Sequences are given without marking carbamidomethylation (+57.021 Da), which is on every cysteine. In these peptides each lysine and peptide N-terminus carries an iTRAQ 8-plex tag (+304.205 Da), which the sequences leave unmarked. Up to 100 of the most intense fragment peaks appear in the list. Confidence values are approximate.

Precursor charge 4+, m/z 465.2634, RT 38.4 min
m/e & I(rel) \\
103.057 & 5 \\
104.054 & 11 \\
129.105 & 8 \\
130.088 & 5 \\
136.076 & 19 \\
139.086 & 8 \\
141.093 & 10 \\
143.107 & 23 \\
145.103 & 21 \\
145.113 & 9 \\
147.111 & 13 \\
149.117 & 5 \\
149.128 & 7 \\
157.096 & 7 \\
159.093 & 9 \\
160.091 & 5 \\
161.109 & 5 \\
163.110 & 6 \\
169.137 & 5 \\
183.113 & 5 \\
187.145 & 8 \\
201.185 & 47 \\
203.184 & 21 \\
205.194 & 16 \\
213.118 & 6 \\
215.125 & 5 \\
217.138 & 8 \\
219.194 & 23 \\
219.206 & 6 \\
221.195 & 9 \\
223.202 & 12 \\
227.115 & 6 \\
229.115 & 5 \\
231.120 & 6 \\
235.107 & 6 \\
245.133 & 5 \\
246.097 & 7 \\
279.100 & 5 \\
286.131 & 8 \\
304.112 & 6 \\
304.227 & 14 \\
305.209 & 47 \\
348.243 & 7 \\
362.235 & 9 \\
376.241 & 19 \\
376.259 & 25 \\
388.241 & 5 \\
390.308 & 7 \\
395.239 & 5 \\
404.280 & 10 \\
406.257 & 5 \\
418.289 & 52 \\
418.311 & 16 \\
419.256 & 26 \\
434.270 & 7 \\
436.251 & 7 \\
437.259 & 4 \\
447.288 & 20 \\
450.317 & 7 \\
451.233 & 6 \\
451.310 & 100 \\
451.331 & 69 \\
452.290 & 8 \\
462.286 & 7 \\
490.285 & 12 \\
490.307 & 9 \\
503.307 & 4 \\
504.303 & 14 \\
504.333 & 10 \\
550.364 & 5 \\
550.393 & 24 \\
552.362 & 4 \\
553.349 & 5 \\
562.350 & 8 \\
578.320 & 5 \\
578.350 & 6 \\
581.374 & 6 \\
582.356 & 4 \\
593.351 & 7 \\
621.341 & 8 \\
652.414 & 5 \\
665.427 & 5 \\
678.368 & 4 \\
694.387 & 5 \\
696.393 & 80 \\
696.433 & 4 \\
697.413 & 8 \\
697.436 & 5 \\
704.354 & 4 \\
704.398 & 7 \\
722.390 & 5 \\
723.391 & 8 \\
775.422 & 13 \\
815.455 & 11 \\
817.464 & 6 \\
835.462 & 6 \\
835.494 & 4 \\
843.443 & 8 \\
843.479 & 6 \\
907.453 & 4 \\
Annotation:
- y1, 451.310
- y2, 550.393
- b1, 419.256
- b2, 490.285
- b3, 621.341
- b4, 722.390
- b5, 835.462
- b5-H2O, 817.464
- a4, 694.387
- imm M, 104.054
Sequences that fit:
#1 NAMTLMNLDVK (prob. 0.99)
Formula: C66[13C]14H140N20[15N]2O23S2
Theoretical neutral mass: 1857.0313 Da
Mass error: -3.7 ppm
Share of listed intensity explained: 17%
Cleavages seen: 7 of 10
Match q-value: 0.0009
Protein match: Poly [ADP-ribose] polymerase (PARP3, A0ABI7ZZC2)
Location: 203-213
Organism: Felis catus
Neutral mass: 1857.024 Da

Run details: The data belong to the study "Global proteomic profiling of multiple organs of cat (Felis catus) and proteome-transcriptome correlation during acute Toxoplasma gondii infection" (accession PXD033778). Source organism: Felis catus. Sample details: time: 7 days post-infection. Cleavage enzyme: trypsin. Acquisition instrument: TripleTOF 5600.